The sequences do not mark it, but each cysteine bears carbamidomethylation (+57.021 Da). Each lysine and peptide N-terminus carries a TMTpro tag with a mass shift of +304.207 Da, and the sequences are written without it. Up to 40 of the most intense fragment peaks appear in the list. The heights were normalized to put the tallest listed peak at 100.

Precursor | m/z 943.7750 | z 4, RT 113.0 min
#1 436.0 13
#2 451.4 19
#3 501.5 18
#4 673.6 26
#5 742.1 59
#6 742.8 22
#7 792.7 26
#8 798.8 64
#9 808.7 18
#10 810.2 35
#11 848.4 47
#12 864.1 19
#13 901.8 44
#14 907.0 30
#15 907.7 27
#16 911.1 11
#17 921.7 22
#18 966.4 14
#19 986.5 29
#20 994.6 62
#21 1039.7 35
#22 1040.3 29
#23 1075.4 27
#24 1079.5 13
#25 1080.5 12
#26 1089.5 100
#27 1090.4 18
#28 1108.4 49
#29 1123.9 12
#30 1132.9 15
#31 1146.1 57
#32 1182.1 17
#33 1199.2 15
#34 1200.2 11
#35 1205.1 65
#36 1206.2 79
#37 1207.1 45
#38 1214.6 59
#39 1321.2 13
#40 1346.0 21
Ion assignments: y(1) 451.4, y(4) 792.7, y(5) 907.7, y(8)++ 808.7, y(10)++ 901.8, y(11)++ 966.4, y(12)++ 1039.7, y(13)++ 1089.5, y(14)++ 1146.1, y(15)++ 1214.6, y(15)+++ 810.2, y(17)++ 1321.2, y(24)+++ 1123.9, b(8) 1132.9, b(10) 1346.0, b(10)++ 673.6, b(11)++ 742.1, b(12)++ 798.8, b(13)++ 848.4, b(14)++ 921.7, b(15)++ 986.5, b(17)++ 1079.5, b(21)+++ 994.6, b(24)+++ 1108.4
Leading candidate: VEANSTLLNVHIVFEGEKEFDQNVK 0.99
Calculated monoisotopic mass: 3771.0665 Da
Matched intensity: 67%
Bond coverage: 12 of 24
Organism: Homo sapiens

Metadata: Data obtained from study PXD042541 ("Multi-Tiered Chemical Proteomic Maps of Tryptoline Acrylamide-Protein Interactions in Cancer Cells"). The analysed material came from Homo sapiens. Recorded for this sample: strain: Ramos; material: cells. Enzyme used for proteolysis: trypsin. Fragmentation was carried out by CID. Fragment tolerance: 0.5 m/z.